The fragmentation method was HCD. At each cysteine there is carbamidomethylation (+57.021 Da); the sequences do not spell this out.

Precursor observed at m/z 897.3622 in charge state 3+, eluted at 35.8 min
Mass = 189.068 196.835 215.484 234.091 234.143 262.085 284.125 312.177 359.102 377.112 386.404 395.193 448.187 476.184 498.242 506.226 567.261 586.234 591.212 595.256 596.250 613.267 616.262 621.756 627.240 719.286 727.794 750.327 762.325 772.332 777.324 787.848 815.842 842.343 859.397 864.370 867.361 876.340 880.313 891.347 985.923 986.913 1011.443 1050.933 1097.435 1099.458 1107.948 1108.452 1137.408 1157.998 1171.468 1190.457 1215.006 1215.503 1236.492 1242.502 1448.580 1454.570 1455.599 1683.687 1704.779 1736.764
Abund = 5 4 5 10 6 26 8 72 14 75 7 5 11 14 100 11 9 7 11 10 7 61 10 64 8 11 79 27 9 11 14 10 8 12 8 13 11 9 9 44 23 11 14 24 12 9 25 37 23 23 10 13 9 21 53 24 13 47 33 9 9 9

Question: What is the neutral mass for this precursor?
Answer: It comes to 2689.065 Da, via (m/z − 1.00728) × 3.

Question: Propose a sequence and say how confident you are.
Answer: CTDVDECKEVPDACFNHN(+0.98)GEHR
Probability correct: 99%

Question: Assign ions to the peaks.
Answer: [(234.091, "a2"), (262.085, "b2"), (284.125, "PDA internal"), (312.177, "y2"), (359.102, "b3-H2O"), (377.112, "b3"), (448.187, "a4"), (476.184, "b4"), (498.242, "y4"), (506.226, "y8 2+"), (586.234, "y9 2+"), (591.212, "b5"), (595.256, "y5-H2O"), (596.250, "y5-NH3"), (613.267, "y5"), (621.756, "y10 2+"), (719.286, "y12-NH3 2+"), (727.794, "y12 2+"), (750.327, "y6"), (777.324, "y13 2+"), (864.370, "y7"), (891.347, "precursor-H2O 3+"), (985.923, "y16 2+"), (1011.443, "y8"), (1099.458, "y18-NH3 2+"), (1107.948, "y18 2+"), (1108.452, "y18 2+ isotope"), (1137.408, "b9"), (1171.468, "y9"), (1215.006, "y20 2+"), (1215.503, "y20 2+ isotope"), (1236.492, "b10"), (1242.502, "y10"), (1448.580, "b12"), (1454.570, "y12")]

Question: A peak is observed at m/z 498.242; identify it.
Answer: m/z 498.242, ion y4, the last 4 residues (GEHR), charge 1+.

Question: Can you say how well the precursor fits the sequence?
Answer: m/z calculated: 897.3603. Resulting error: +2.1 ppm.

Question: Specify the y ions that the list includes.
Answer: y2, y4, y5, y6, y7, y8, y9, y10, y12, y13, y16, y18 and y20.

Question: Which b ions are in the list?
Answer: b2, b3, b4, b5, b9, b10 and b12.